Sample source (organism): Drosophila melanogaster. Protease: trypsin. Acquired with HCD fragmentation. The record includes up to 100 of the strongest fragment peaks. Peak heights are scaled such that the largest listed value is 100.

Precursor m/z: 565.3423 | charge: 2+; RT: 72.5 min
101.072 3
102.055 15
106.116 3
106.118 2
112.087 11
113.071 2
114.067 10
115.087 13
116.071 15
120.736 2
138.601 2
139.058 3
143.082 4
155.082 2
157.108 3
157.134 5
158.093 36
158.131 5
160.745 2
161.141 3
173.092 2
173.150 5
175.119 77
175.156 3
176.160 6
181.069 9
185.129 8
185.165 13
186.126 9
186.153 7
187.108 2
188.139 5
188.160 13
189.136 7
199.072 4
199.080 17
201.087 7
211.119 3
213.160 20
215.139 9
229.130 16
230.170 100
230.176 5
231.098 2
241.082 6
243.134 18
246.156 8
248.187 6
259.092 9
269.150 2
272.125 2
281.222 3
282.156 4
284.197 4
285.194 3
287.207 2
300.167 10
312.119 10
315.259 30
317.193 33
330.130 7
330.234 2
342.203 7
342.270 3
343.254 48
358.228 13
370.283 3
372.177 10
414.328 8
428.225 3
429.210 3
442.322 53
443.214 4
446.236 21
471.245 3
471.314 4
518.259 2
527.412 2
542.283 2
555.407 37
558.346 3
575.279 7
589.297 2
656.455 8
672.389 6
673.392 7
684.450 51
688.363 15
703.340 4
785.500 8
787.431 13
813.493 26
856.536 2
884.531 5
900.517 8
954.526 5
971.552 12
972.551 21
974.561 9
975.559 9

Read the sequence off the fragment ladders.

The precursor at m/z 565.3423, charge 2+, has a neutral mass of 1128.670 Da.

Stepping through the y ions from the C-terminus, beginning from water plus a proton (19.018):
y1 175.119: +156.101 = R
y2 246.156: +71.037 = A
y3 317.193: +71.037 = A
y4 446.236: +129.043 = E
y5 575.279: +129.043 = E
y6 688.363: +113.084 = L/I
y7 787.431: +99.068 = V
The last y ion falls 342.25 short of MH+, which corresponds to L/I with the terminal +229.16

Starting from a proton (1.007), the b series reads from the N-terminus:
b1 343.254: +342.247 = L/I with the terminal +229.16
b2 442.322: +99.068 = V
b3 555.407: +113.085 = L/I
b4 684.450: +129.043 = E
b5 813.493: +129.043 = E
b6 884.531: +71.038 = A
How far from the last b ion to MH+ minus water? 227.14 = a gap that may be A + R, or L/I + N, or Q + V (this step gives no order)

The spectrum matches [TMT6plex]-LVLEEAAR, whose calculated mass is 1128.671 Da. Note that the steps do not separate L from I.

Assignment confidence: 99%
Peak labels:
102.055 → imm E
112.087 → imm R-NH3
115.087 → internal AA-CO
143.082 → internal AA
157.108 → y(1)-H2O
158.093 → y(1)-NH3
173.092 → internal EA-CO
175.119 → y(1)
185.165 → internal VL-CO
201.087 → internal EA
213.160 → internal VL
215.139 → internal LE-CO
229.130 → y(2)-NH3
230.170 → intact tag
231.098 → internal EE-CO
241.082 → internal EE-H2O
243.134 → internal LE
246.156 → y(2)
259.092 → internal EE
272.125 → internal EAA
300.167 → y(3)-NH3
312.119 → internal EEA-H2O
315.259 → a(1)
317.193 → y(3)
330.130 → internal EEA
342.203 → internal VLE
343.254 → b(1)
372.177 → internal LEE
414.328 → a(2)
428.225 → y(4)-H2O
429.210 → y(4)-NH3
442.322 → b(2)
443.214 → internal LEEA
446.236 → y(4)
471.245 → internal VLEE
527.412 → a(3)
555.407 → b(3)
575.279 → y(5)
656.455 → a(4)
684.450 → b(4)
688.363 → y(6)
785.500 → a(5)
787.431 → y(7)
813.493 → b(5)
856.536 → a(6)
884.531 → b(6)